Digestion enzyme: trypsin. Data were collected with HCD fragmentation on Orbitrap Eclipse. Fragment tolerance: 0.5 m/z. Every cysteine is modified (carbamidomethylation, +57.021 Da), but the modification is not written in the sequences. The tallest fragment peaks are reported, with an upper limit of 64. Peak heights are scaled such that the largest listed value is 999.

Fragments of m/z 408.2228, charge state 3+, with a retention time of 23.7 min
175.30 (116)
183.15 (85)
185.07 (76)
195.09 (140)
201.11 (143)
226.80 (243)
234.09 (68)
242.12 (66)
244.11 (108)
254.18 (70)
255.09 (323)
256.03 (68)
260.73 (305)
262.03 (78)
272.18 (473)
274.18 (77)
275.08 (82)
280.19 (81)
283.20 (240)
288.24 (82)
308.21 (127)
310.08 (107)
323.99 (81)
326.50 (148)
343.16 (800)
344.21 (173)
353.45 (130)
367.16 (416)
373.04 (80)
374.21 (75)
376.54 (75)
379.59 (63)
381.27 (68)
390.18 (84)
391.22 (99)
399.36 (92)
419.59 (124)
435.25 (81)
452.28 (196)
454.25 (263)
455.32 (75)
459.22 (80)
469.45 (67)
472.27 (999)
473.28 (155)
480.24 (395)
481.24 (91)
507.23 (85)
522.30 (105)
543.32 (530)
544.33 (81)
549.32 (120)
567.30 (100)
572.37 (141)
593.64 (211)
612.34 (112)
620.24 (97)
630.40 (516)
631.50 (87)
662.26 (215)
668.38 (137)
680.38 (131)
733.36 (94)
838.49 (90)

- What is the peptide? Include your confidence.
    ATHGILSAEAPR 99%

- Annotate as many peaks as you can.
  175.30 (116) [n/a]
183.15 (85) [n/a]
185.07 (76) [n/a]
195.09 (140) [n/a]
201.11 (143) [n/a]
226.80 (243) [n/a]
234.09 (68) [n/a]
242.12 (66) [n/a]
244.11 (108) [n/a]
254.18 (70) [y2-18]
255.09 (323) [n/a]
256.03 (68) [n/a]
260.73 (305) [n/a]
262.03 (78) [n/a]
272.18 (473) [y2]
274.18 (77) [n/a]
275.08 (82) [n/a]
280.19 (81) [n/a]
283.20 (240) [n/a]
288.24 (82) [b6-18^2]
308.21 (127) [n/a]
310.08 (107) [b3]
323.99 (81) [n/a]
326.50 (148) [n/a]
343.16 (800) [y3]
344.21 (173) [n/a]
353.45 (130) [n/a]
367.16 (416) [b4]
373.04 (80) [n/a]
374.21 (75) [n/a]
376.54 (75) [n/a]
379.59 (63) [n/a]
381.27 (68) [n/a]
390.18 (84) [n/a]
391.22 (99) [n/a]
399.36 (92) [n/a]
419.59 (124) [n/a]
435.25 (81) [n/a]
452.28 (196) [a5]
454.25 (263) [y4-18]
455.32 (75) [n/a]
459.22 (80) [n/a]
469.45 (67) [n/a]
472.27 (999) [y4]
473.28 (155) [y4 iso1]
480.24 (395) [b5]
481.24 (91) [b5 iso1]
507.23 (85) [n/a]
522.30 (105) [n/a]
543.32 (530) [y5]
544.33 (81) [y5 iso1]
549.32 (120) [n/a]
567.30 (100) [n/a]
572.37 (141) [n/a]
593.64 (211) [n/a]
612.34 (112) [n/a]
620.24 (97) [n/a]
630.40 (516) [y6]
631.50 (87) [y6 iso1]
662.26 (215) [n/a]
668.38 (137) [n/a]
680.38 (131) [b7]
733.36 (94) [b8-18]
838.49 (90) [n/a]

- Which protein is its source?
  Phosphoribosyl pyrophosphate synthase-associated protein 1 (Prpsap1, Q9D0M1), residues 284 to 295.